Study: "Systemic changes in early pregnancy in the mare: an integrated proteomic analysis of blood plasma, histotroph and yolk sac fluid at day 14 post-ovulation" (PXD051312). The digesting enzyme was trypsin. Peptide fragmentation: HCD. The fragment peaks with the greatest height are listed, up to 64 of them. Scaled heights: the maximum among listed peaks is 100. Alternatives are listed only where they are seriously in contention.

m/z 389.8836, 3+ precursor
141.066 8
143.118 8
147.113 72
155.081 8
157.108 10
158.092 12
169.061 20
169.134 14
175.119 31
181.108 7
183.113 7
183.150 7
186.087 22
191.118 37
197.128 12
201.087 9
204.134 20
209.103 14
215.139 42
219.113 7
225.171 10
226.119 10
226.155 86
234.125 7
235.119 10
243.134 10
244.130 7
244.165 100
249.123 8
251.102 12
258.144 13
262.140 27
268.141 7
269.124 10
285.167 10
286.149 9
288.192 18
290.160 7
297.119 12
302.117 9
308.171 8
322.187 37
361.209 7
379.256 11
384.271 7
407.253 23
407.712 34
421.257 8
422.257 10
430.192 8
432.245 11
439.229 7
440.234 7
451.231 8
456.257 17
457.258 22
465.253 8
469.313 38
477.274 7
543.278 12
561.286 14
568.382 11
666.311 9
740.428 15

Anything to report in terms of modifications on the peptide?
Negative.

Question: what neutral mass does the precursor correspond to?
Result 1166.629 Da; calc: (m/z − 1.00728) × 3.

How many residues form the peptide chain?
Number of residues: 11.

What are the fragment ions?
y1 147.113, a2 215.139, y2-H2O 226.155, b2 243.134, y2 244.165, y4 469.313, y5 568.382, y7 740.428

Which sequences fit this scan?
LEGQGDVPKPK (confidence 99%)

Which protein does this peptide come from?
SGT1 homolog, MIS12 kinetochore complex assembly cochaperone (SUGT1, A0A9L0S3F5), residues 270 to 280.

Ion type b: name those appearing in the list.
b2.